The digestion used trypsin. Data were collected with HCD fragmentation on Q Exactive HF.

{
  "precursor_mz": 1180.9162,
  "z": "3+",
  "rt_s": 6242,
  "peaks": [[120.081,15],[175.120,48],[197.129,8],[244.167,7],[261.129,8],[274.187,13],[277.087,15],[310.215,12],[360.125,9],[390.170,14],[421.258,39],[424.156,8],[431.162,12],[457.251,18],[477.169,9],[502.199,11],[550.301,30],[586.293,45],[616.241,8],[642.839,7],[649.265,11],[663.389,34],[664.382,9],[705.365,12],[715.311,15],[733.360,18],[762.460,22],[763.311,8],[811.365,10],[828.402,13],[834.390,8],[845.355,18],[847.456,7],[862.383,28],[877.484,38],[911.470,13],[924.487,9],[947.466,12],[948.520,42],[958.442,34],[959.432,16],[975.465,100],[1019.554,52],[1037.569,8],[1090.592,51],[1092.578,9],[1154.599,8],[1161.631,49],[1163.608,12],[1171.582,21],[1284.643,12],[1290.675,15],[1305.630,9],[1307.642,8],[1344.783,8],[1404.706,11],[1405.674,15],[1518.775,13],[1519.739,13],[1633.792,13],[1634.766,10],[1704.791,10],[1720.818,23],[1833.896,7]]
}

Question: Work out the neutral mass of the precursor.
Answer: Neutral mass: 3539.727 Da; formula: (m/z − 1.00728) × 3.

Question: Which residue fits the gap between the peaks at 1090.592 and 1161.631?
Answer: The observed gap, 71.039, agrees with the residue mass of alanine (A), 71.037.

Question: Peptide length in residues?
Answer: The peptide is 32 residues long.

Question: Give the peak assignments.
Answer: 175.120 y1 | 274.187 y2 | 421.258 y3 | 550.301 y4 | 663.389 y5 | 762.460 y6 | 877.484 y7 | 948.520 y8 | 1019.554 y9 | 1090.592 y10 | 1161.631 y11 | 1290.675 y12 | 1404.706 y13 | 1518.775 y14 | 1633.792 y15 | 1720.818 y16 | 1833.896 y17 | 649.265 b6 | 763.311 b7 | 862.383 b8 | 975.465 b9 | 1171.582 b11 | 845.355 b8-NH3 | 911.470 b9-CH4SO | 958.442 b9-NH3 | 834.390 a8 | 947.466 a9 | 197.129 int. PV | 261.129 int. LM[Oxidation] | 277.087 int. M[Oxidation]E | 310.215 int. VIP | 360.125 int. PDM[Oxidation] | 390.170 int. LM[Oxidation]E | 424.156 int. M[Oxidation]EF | 431.162 int. PDM[Oxidation]A | 457.251 int. PVLM[Oxidation] | 502.199 int. PDM[Oxidation]AA | 586.293 int. PVLM[Oxidation]E | 616.241 int. PDM[Oxidation]AAN | 733.360 int. PVLM[Oxidation]EF | 120.081 F immonium

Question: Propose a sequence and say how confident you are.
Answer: FPDM[Oxidation]AANVIPVLM[Oxidation]EFLSDNNEAAAADVLEFVR, 99%